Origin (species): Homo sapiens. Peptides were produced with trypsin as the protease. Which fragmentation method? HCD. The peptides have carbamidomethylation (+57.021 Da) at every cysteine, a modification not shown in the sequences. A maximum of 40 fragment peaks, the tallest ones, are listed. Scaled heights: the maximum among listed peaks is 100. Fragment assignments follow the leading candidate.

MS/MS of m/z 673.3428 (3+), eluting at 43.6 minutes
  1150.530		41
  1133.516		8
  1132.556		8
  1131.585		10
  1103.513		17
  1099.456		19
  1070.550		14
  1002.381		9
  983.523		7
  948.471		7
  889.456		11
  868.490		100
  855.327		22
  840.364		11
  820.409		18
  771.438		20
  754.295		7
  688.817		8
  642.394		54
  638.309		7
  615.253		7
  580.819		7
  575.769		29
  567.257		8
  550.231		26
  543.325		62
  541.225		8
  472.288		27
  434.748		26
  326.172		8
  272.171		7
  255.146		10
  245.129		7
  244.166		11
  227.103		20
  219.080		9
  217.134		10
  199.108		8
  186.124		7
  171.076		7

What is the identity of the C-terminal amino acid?
Arginine, symbol R.

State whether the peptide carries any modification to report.
Yes, it bears cyclisation to pyroglutamate on the N-terminus.

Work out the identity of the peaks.
272.171  y2+
472.288  y4+
543.325  y5+
642.394  y6+
771.438  y7+
868.490  y8+
434.748  y8++
983.523  y9+
1070.550  y10+
820.409  b7+
948.471  b8+
1150.530  b10+
575.769  b10++
688.817  b12++
255.146  y2-NH3+
567.257  b10-NH3++
199.108  internal PE-CO
227.103  internal PE
326.172  internal PEV
638.309  internal PQHFQ

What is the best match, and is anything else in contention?
(pyro)-QAKPQHFQSDPEVASLPR - confident, 99%

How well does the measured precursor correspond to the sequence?
Calculated m/z: 673.3412; error: +2.4 ppm.